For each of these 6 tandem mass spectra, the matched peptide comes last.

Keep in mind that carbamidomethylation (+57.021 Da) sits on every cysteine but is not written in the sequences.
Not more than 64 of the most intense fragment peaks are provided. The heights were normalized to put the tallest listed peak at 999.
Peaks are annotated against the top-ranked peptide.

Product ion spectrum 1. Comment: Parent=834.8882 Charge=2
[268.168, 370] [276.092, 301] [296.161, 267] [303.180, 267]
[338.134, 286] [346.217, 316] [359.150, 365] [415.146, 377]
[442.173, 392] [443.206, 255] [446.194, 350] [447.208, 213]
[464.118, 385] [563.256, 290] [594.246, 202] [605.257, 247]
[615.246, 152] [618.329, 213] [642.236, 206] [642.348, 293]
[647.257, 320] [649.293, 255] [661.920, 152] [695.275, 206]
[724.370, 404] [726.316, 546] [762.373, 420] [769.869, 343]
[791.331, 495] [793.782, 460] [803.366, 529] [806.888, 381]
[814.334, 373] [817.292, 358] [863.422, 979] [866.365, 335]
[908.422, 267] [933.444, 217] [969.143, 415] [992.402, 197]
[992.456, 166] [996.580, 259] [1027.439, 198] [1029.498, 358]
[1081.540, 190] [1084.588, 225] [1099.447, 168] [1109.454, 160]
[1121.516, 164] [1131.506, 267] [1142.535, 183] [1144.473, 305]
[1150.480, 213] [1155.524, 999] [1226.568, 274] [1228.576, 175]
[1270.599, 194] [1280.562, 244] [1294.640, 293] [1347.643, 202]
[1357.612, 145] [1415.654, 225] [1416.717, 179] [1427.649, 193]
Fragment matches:
y6 649.293
y7 +L 762.373
y8 +T 863.422
y9 +E 992.456
y10 +Y 1155.524
y11 +A 1226.568
b4 443.206
b3-H2O 296.161
Suggested sequence: EIAEAYETLSDANSR, probability 90%
Elemental formula: C69H109N19O29
Theoretical neutral mass: 1667.7639 Da
Precursor error: -1.2 ppm
Bond coverage: 6 of 14
Precursor neutral mass: 1667.762 Da

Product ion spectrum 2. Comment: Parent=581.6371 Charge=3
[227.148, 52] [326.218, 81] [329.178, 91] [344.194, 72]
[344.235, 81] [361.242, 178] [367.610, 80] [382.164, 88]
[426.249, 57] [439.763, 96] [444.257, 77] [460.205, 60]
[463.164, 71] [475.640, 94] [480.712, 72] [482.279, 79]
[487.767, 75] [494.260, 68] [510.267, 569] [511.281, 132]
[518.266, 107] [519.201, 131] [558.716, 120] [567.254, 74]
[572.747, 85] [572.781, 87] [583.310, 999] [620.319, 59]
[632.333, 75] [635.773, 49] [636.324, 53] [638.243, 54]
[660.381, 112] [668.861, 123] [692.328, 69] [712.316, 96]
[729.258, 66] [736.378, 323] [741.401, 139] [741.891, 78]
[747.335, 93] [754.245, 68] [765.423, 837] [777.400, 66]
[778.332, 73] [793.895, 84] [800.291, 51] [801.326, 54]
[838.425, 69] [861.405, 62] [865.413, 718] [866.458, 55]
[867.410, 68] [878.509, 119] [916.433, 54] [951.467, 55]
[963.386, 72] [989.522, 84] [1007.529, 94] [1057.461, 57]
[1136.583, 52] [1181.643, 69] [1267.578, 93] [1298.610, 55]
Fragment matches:
y3 +LTK 361.242
y7 765.423
y8 +I 878.509
y8^2 439.763
y9 +E 1007.529
y10 +E 1136.583
b4 510.267
b6 +PE 736.378
b7 +E 865.413
y6-H2O 660.381
y9-H2O 989.522
a4 482.279
Suggested sequence: KAFYPEEISSMVLTK, probability 90%
Elemental formula: C80H127N17O24S
Theoretical neutral mass: 1741.8961 Da
Precursor error: -3.8 ppm
Bond coverage: 6 of 14
Precursor neutral mass: 1741.889 Da

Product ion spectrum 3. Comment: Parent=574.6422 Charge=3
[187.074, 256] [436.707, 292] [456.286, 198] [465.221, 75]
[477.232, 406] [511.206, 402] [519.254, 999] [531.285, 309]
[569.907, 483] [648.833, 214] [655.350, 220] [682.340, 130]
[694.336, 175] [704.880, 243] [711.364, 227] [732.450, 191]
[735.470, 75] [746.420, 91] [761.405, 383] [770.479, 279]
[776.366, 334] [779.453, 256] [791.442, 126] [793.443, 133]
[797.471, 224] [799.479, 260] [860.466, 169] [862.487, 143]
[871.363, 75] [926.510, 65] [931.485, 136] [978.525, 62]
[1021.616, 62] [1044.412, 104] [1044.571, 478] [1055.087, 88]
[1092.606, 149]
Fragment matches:
y4 519.254
y8 931.485
y9 +L 1044.571
y12^2 +INH 704.880
b7 791.442
b8 +A 862.487
Suggested sequence: AEIINHLADLLTDQR, probability 90%
Elemental formula: C74H124N22O25
Theoretical neutral mass: 1720.9108 Da
Precursor error: -3.5 ppm
Bond coverage: 5 of 14
Precursor neutral mass: 1720.905 Da

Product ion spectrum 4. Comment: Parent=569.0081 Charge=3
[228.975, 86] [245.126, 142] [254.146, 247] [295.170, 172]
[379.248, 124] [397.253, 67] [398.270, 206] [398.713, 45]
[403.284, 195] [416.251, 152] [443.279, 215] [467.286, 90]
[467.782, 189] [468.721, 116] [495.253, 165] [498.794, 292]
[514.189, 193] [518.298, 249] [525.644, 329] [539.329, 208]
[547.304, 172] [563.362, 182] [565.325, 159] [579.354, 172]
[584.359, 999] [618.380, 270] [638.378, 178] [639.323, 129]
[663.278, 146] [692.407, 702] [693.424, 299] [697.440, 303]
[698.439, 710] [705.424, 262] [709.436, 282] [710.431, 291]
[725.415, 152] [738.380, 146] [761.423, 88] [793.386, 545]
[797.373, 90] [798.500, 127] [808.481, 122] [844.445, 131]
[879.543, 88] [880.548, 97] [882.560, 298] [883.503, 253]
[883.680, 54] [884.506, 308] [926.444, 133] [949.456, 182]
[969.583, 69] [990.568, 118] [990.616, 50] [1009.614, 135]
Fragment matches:
y3 +LHK 397.253
y6 +QAI 709.436
y8 +GL 879.543
b5 584.359
b6 +L 697.440
b8 +EG 883.503
b9^2 +L 498.794
y3-H2O 379.248
y6-NH3 692.407
y9-H2O 990.568
b7-H2O 808.481
y8 13C 880.548
Suggested sequence: KWVGILEGLQAILHK, probability 90%
Elemental formula: C81H133N21O19
Theoretical neutral mass: 1704.0087 Da
Precursor error: -3.6 ppm
Bond coverage: 6 of 14
Precursor neutral mass: 1704.002 Da

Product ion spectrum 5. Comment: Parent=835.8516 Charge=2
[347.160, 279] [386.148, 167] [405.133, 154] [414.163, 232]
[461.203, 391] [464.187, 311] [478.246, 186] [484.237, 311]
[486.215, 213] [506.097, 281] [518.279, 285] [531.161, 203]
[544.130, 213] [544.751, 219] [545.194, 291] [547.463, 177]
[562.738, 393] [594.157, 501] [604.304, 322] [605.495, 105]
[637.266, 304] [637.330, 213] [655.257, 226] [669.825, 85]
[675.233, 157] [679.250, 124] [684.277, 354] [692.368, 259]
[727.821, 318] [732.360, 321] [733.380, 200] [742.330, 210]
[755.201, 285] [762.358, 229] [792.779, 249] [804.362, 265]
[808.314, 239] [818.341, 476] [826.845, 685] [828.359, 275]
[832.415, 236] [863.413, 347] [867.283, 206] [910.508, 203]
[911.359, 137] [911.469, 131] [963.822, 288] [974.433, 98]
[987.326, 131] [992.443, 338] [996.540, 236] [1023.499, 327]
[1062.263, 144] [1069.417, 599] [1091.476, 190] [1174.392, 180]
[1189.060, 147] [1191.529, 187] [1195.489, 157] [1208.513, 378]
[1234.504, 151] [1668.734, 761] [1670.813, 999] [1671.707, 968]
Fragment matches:
y5 604.304
y6 +Q 732.360
y7 +M 863.413
y8 +E 992.443
y10 +SE 1208.513
b6 679.250
b7 +E 808.314
y8-H2O 974.433
b5-CH4SO 486.215
precursor-H2O^2 826.845
Suggested sequence: TVDM(+15.99)SEEMQQDSVR, probability 90%
Elemental formula: C64H107N19O29S2
Theoretical neutral mass: 1669.6924 Da
Precursor error: -2.2 ppm
Bond coverage: 5 of 13
Precursor neutral mass: 1669.689 Da

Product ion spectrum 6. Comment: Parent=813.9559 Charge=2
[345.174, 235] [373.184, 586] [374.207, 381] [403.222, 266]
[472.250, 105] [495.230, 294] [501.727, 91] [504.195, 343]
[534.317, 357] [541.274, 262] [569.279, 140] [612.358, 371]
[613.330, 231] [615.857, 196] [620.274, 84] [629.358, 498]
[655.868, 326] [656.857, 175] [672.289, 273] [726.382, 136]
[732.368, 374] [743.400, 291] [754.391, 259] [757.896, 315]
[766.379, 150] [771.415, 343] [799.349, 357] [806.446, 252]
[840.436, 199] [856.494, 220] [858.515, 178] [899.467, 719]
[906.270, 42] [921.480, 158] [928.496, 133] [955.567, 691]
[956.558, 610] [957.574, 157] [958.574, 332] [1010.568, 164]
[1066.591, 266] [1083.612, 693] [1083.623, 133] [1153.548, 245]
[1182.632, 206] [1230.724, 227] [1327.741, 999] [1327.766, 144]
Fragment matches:
y6 629.358
y7 +N 743.400
y8 +I 856.494
y9 +V 955.567
y10 +Q 1083.612
y11^2 +F 615.857
y12 +P 1327.741
b6 771.415
y7-NH3 726.382
y10-NH3 1066.591
y12-NH3^2 655.868
b6-NH3 754.391
Suggested sequence: LWPFQVINEAGKPK, probability 99%
Elemental formula: C78H119N19O19
Theoretical neutral mass: 1625.8930 Da
Precursor error: +2.6 ppm
Bond coverage: 7 of 13
Precursor neutral mass: 1625.897 Da

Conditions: Sample organism: Mus musculus. Enzymatic digestion was performed using trypsin. Source instrument: timsTOF Pro. Processing: isotope clusters collapsed and converted to charge 1; other peaks left as measured.